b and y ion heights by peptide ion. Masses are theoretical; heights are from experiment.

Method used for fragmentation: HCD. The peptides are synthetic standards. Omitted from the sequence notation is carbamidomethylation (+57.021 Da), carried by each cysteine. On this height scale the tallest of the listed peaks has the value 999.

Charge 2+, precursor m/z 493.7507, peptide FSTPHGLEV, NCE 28
118.086 ... 575 = y1, 235.108 ... 526 = b2, 247.129 ... 100 = y2, 314.148 ... 31 = b6²⁺, 360.213 ... 16 = y3, 370.690 ... 26 = b7²⁺, 376.701 ... 37 = y7²⁺, 420.217 ... 20 = y8²⁺, 435.211 ... 131 = b8²⁺, 554.293 ... 625 = y5,
570.267 ... 65 = b5, 627.289 ... 73 = b6, 651.346 ... 886 = y6, 740.373 ... 182 = b7, 752.394 ... 740 = y7, 839.426 ... 999 = y8, 869.415 ... 475 = b8

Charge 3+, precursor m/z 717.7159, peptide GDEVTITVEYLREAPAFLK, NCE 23
147.113 ... 12 = y1, 173.056 ... 29 = b2, 204.136 ... 11 = y3²⁺, 302.098 ... 90 = b3, 401.167 ... 47 = b4, 502.214 ... 29 = b5, 575.355 ... 8 = y5, 604.345 ... 16 = y10²⁺, 615.298 ... 13 = b6, 668.867 ... 19 = y11²⁺,
718.401 ... 999 = y12²⁺, 768.925 ... 141 = y13²⁺, 825.467 ... 94 = y14²⁺, 875.991 ... 311 = y15²⁺, 925.525 ... 62 = y16²⁺, 990.046 ... 12 = y17²⁺

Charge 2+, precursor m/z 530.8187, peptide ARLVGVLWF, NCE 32
166.086 ... 284 = y1, 341.230 ... 12 = b3, 352.166 ... 126 = y2, 440.298 ... 18 = b4, 448.279 ... 64 = b8²⁺, 497.319 ... 32 = b5, 596.388 ... 278 = b6, 709.472 ... 999 = b7, 895.551 ... 218 = b8

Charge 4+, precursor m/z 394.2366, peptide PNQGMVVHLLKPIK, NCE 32
147.113 ... 732 = y1, 179.128 ... 126 = y3²⁺, 212.103 ... 469 = b2, 260.197 ... 327 = y2, 340.162 ... 419 = b3, 357.250 ... 831 = y3, 397.183 ... 747 = b4, 424.789 ... 999 = y7²⁺, 432.213 ... 112 = b8²⁺, 474.324 ... 338 = y8²⁺,
485.345 ... 302 = y4, 523.858 ... 217 = y9²⁺, 528.224 ... 235 = b5, 598.429 ... 392 = y5, 711.513 ... 598 = y6, 848.572 ... 253 = y7

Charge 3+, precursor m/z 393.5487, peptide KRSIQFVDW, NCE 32
205.097 ... 551 = y1, 320.124 ... 214 = y2, 380.727 ... 251 = b6²⁺, 485.319 ... 201 = b4, 613.378 ... 999 = b5, 760.446 ... 511 = b6

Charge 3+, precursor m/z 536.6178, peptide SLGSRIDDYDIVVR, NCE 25
175.119 ... 10 = y1, 187.132 ... 1 = y3²⁺, 201.123 ... 101 = b2, 243.674 ... 7 = y4²⁺, 258.145 ... 5 = b3, 274.187 ... 16 = y2, 301.187 ... 2 = y5²⁺, 373.256 ... 62 = y3, 382.719 ... 4 = y6²⁺, 422.712 ... 3 = b8²⁺,
486.340 ... 55 = y4, 501.278 ... 3 = b5, 504.243 ... 3 = b9²⁺, 561.757 ... 13 = b10²⁺, 601.367 ... 56 = y5, 614.362 ... 2 = b6, 618.299 ... 2 = b11²⁺, 632.338 ... 4 = y10²⁺, 675.854 ... 21 = y11²⁺, 704.365 ... 999 = y12²⁺,
717.367 ... 1 = b13²⁺, 729.389 ... 4 = b7, 760.907 ... 25 = y13²⁺, 764.430 ... 18 = y6, 844.416 ... 27 = b8, 879.457 ... 9 = y7, 994.484 ... 3 = y8, 1007.479 ... 5 = b9, 1107.568 ... 2 = y9, 1122.506 ... 28 = b10,
1235.590 ... 2 = b11

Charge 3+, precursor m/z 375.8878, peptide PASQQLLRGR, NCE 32
169.097 ... 74 = b2, 175.119 ... 86 = y1, 232.140 ... 42 = y2, 371.738 ... 31 = y6²⁺, 435.767 ... 47 = y7²⁺, 479.283 ... 586 = y8²⁺, 514.802 ... 999 = y9²⁺, 742.468 ... 19 = y6